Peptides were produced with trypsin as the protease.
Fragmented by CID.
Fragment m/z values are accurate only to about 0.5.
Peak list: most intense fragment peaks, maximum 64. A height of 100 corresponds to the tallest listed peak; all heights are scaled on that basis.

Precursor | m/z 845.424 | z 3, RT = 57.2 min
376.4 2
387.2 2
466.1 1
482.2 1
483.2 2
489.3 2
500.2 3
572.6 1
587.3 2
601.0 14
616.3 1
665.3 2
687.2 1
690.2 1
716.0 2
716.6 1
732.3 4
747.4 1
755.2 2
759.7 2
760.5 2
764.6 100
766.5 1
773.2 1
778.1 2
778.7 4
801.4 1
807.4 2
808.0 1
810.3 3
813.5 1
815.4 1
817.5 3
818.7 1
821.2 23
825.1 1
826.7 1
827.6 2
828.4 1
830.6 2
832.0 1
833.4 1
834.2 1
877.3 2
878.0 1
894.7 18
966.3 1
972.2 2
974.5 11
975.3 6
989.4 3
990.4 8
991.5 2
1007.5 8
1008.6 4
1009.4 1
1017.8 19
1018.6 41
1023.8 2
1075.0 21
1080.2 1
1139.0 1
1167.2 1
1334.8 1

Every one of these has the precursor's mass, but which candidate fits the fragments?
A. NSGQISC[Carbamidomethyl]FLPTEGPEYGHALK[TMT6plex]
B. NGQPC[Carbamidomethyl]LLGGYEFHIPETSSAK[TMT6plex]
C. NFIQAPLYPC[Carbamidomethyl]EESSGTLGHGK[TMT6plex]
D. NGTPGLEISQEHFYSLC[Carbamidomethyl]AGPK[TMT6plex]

A
The matched b and y ions number 22 for A, 3 for B, 3 for C and 6 for D.

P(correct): 99%
Peak labels:
376.4	y1
387.2	b4
483.2	b5-17
500.2	b5
601.0	y9^2
665.3	y10^2
764.6	y12^2
778.7	y19^3
821.2	y13^2
894.7	y14^2
974.5	y15^2
990.4	b9-17
991.5	b9-17 M+1
1007.5	b9
1008.6	b9 M+1
1017.8	y16^2
1075.0	y17^2